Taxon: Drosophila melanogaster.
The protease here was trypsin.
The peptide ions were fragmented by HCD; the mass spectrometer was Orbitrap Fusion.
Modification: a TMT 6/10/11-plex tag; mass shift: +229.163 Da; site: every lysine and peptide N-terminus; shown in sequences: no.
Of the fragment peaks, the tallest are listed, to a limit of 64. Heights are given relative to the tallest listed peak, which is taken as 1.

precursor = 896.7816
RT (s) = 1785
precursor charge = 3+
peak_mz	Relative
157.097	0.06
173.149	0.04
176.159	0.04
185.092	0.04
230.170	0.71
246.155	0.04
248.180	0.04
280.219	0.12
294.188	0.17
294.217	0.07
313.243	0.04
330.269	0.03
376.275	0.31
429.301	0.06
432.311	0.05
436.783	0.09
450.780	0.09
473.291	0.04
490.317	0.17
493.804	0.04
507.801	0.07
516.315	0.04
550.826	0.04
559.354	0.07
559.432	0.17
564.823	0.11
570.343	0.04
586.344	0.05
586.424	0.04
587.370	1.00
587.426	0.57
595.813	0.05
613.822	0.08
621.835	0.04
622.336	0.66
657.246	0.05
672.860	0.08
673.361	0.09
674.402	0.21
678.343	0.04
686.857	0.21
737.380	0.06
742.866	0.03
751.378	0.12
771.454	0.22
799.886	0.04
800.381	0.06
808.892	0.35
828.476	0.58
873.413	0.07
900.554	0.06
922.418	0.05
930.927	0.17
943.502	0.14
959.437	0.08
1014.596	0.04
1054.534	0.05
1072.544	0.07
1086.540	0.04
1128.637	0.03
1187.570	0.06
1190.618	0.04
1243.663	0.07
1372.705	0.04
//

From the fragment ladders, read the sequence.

Charge 3+ and m/z 896.7816 put the neutral mass of the precursor at 2687.323 Da.

y series, read from the C-terminus, starting from water plus a proton (19.018):
y1 376.275: +357.257 = K(+229.16)
y2 490.317: +114.042 = N
y3 587.370: +97.053 = P
y4 674.402: +87.032 = S
y5 771.454: +97.052 = P
y6 828.476: +57.022 = G
y7 943.502: +115.026 = D
y8 1072.544: +129.042 = E
y9 1187.570: +115.026 = D
Remaining mass between the last y ion and MH+: 1500.76 = a gap, left open

b series, read from the N-terminus, beginning at a proton (1.007):
b1 587.426: +586.419 = K(+229.16) with the terminal +229.16
b(n) 900.554: +313.128 = a gap, left open
b(n) 1014.596: +114.042 = N
b(n) 1128.637: +114.041 = N
b(n) 1243.663: +115.026 = D
b(n) 1372.705: +129.042 = E

Across the two ladders, b 1372.705 to the complement of y 1187.570: 129.06 = E

What the steps support is K[gap 313.128]NNDEEDEDGPSPNK; they leave the rest open.

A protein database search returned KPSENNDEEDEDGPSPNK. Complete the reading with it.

- PSE: calculated 313.127, observed 313.128
The whole peptide comes to 2687.313 Da, against 2687.323 measured.

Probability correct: 99%
Labelled peaks: int(PS-CO) = 157.097 | int(PS) = 185.092 | tag ion = 230.170 | y3^2+ = 294.188 | b1^2+ = 294.217 | y1 = 376.275 | b4^2+ = 450.780 | y2-NH3 = 473.291 | y2 = 490.317 | b5^2+ = 507.801 | a1 = 559.432 | b6^2+ = 564.823 | y3-NH3 = 570.343 | y3 = 587.370 | b1 = 587.426 | b7-NH3^2+ = 613.822 | b7^2+ = 622.336 | int(PSENND) = 657.246 | y4 = 674.402 | b8-NH3^2+ = 678.343 | b8^2+ = 686.857 | b9-NH3^2+ = 742.866 | b9^2+ = 751.378 | y5 = 771.454 | b10-H2O^2+ = 799.886 | b10-NH3^2+ = 800.381 | b10^2+ = 808.892 | y6 = 828.476 | b11^2+ = 873.413 | b4 = 900.554 | b12-NH3^2+ = 922.418 | b12^2+ = 930.927 | y7 = 943.502 | b13^2+ = 959.437 | b5 = 1014.596 | y8-H2O = 1054.534 | y8 = 1072.544 | b6 = 1128.637 | y9 = 1187.570 | b7 = 1243.663 | b8 = 1372.705